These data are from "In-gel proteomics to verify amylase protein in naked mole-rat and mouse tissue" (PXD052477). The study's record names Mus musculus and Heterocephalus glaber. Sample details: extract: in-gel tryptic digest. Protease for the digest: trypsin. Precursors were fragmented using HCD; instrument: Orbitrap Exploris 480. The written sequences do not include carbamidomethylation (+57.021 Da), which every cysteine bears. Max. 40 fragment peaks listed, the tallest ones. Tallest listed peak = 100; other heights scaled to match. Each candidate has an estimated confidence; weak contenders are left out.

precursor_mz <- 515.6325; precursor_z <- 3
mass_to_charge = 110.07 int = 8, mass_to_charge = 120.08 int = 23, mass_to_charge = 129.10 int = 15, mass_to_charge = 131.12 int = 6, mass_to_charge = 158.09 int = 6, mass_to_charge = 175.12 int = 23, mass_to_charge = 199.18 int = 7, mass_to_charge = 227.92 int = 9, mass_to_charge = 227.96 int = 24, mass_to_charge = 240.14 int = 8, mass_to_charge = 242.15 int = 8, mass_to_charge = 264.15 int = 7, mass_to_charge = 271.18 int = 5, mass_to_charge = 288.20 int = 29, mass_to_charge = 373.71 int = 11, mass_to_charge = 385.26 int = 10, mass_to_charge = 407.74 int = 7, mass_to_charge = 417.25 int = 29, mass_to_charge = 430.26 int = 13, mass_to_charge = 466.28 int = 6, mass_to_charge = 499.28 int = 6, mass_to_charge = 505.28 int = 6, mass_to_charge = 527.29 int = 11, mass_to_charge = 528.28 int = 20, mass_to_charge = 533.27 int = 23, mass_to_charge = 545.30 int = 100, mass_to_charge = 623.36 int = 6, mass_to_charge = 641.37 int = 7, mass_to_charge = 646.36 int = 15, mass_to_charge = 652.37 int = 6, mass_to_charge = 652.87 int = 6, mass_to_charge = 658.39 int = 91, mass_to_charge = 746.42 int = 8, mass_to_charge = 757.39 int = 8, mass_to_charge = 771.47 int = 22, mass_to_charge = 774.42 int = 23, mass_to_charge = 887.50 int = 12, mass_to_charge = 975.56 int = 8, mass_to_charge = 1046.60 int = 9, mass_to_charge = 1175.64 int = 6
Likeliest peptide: IQKEAGFLLQELR
Probability: 99%
Mods: none | Chemical formula: C70H117N19O20 | Calculated monoisotopic mass: 1543.8722 Da | Precursor mass error: +2.2 ppm | Share of listed intensity explained: 72% | Order not fixed by the main ion series: I1-Q2, G6-F7
Labelled peaks: {"y(4)+": 545.30, "y(5)+": 658.39, "y(2)+": 288.20, "y(3)+": 417.25, "imm F": 120.08, "b(7)+": 774.42, "y(1)+": 175.12, "y(6)+": 771.47, "y(4)-NH3+": 528.28, "b(8)+": 887.50, "y(4)-H2O+": 527.29, "y(9)+": 1046.60, "a(7)+": 746.42, "b(2)+": 242.15, "y(8)+": 975.56, "b(7)-NH3+": 757.39, "y(4)-H2O++": 264.15, "y(11)++ isotope": 652.87, "y(10)+": 1175.64, "y(1)-NH3+": 158.09, "b(4)+": 499.28, "y(11)++": 652.37, "y(2)-NH3+": 271.18}